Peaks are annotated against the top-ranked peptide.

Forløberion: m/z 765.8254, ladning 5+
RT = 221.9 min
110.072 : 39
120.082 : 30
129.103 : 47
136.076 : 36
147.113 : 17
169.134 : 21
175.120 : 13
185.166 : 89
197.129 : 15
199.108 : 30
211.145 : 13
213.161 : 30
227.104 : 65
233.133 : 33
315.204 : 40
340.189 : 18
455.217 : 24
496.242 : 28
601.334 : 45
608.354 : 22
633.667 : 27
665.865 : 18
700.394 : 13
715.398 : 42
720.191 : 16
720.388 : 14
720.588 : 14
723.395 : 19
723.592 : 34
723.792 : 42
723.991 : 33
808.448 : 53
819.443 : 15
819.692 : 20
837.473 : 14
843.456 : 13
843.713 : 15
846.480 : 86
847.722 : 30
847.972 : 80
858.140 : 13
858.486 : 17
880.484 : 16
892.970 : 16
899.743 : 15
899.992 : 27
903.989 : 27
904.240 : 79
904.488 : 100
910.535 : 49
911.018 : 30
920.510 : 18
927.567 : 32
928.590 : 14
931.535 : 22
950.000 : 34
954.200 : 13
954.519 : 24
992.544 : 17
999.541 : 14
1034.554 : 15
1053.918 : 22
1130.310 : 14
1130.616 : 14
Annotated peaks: 147.11 y1 +K | 315.20 y3 +PA | 608.35 y10 2+ | 665.87 y11 2+ +D | 715.40 y12 2+ +V | 808.45 y14 2+ +SV | 723.40 y33 5+ | 213.16 b2 +VI | 129.10 y1-H2O | 992.54 y18-NH3 2+ | 904.49 b17-NH3 2+ | 954.52 b18-H2O 2+ | 185.17 a2 | 340.19 int IPE | 455.22 int PELN[Deamidated] | 120.08 Imm-F | 723.59 y33 5+ M+1 | 723.79 y33 5+ M+2 | 723.99 y33 5+ M+3
Candidate sequences:
1) VIPELN[Deamidated]GKLTGMAFRVPTANVSVVDLTC[Carbamidomethyl]RLEKPAK: leaning, 75%
2) VIPELNGKLTGMAFRVPTAN[Deamidated]VSVVDLTC[Carbamidomethyl]RLEKPAK: doubtful, 10%
Protein match: Glyceraldehyde-3-phosphate dehydrogenase (GAPDH, P04406)
Position in protein: 220-254
Protein's organism: Homo sapiens

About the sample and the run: Biological source: Homo sapiens. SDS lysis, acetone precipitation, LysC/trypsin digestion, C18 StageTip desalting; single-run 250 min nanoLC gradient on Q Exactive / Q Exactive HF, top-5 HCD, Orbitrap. The sample: material: cell line; strain: OVCA433. Digested with trypsin. Ion dissociation was performed by HCD.